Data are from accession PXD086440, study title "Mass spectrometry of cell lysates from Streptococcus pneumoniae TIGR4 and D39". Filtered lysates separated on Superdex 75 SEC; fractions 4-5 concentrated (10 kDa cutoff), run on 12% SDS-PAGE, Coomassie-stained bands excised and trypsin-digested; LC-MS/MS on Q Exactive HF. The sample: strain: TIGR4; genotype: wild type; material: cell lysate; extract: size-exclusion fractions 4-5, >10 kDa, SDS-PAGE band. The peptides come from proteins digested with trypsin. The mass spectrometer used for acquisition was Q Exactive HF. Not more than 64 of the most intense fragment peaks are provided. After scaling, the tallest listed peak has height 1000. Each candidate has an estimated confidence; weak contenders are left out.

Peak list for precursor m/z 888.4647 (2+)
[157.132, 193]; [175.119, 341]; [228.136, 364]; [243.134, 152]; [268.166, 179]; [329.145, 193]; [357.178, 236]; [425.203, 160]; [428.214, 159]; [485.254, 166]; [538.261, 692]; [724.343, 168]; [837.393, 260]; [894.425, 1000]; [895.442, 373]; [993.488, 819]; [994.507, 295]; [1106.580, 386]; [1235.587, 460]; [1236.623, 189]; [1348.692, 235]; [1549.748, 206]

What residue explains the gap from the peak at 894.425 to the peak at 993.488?
The interval measures 99.063 and matches valine (V), residue mass 99.068.

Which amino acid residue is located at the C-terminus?
It is arginine (R).

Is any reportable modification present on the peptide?
No, none to report.

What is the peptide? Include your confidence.
VQEALEIVGLADYAER (0.99)

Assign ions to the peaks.
175.119: y1
228.136: b2
243.134: int(LE)
329.145: int(QEA)
357.178: b3
428.214: b4
538.261: y4
894.425: y8
993.488: y9
1106.580: y10
1348.692: y12

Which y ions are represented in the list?
y1, y4, y8, y9, y10 and y12.

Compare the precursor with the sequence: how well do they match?
We calculate m/z 888.4623, so the error is +2.7 ppm.

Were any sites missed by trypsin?
Missed cleavages: none.